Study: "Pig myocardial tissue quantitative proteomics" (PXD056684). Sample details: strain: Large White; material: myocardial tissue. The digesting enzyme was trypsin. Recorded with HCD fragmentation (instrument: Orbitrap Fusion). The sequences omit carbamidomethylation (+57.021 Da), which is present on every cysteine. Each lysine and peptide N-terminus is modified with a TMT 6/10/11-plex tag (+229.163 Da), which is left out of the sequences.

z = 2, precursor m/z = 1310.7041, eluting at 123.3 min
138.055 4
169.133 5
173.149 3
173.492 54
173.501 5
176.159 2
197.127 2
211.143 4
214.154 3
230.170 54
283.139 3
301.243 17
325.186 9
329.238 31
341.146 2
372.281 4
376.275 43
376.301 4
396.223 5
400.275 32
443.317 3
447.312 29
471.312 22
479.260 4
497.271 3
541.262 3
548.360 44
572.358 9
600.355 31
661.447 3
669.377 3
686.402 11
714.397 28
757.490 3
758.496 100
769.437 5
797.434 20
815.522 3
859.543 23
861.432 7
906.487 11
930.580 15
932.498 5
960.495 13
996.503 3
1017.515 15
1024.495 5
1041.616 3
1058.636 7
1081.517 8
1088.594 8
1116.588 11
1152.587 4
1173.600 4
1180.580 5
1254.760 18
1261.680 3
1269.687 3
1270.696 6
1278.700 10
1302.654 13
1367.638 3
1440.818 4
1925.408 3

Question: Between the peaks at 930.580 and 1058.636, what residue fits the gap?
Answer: For a gap of 128.056, the match is glutamine (Q), with residue mass 128.059.

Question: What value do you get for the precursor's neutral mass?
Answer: Result 2619.394 Da; calc: (m/z − 1.00728) × 2.

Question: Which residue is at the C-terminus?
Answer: K (lysine).

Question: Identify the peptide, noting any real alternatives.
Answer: VAAENM[Oxidation]YGVGEPVQATPITAK
P(correct): 0.99

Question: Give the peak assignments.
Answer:
376.275  y1
447.312  y2
548.360  y3
661.447  y4
758.496  y5
859.543  y6
930.580  y7
1058.636  y8
1254.760  y10
1440.818  y12
329.238  b1
400.275  b2
471.312  b3
600.355  b4
714.397  b5
861.432  b6
1024.495  b7
1081.517  b8
1180.580  b9
1041.616  y8-NH3
797.434  b6-CH4SO
960.495  b7-CH4SO
1017.515  b8-CH4SO
1116.588  b9-CH4SO
1173.600  b10-CH4SO
1302.654  b11-CH4SO
301.243  a1
372.281  a2
443.317  a3
572.358  a4
686.402  a5
996.503  a7
1152.587  a9
1278.700  precursor-CH4SO 2+
169.133  internal PV-CO
197.127  internal PV
211.143  internal PI
325.186  internal PVQ
396.223  internal PVQA
497.271  internal PVQAT
230.170  whole tag

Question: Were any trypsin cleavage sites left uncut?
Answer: The peptide contains none.

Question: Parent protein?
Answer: Titin (A0A480SN35), residues 8632 to 8652 (shared; other genes: 18).

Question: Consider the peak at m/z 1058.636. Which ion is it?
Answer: What appears at m/z 1058.636 is y8, namely the last 8 residues (QATPITAK), charge 1+.

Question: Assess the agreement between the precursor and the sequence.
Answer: Since the calculated m/z is 1310.7065, the error works out to -1.8 ppm.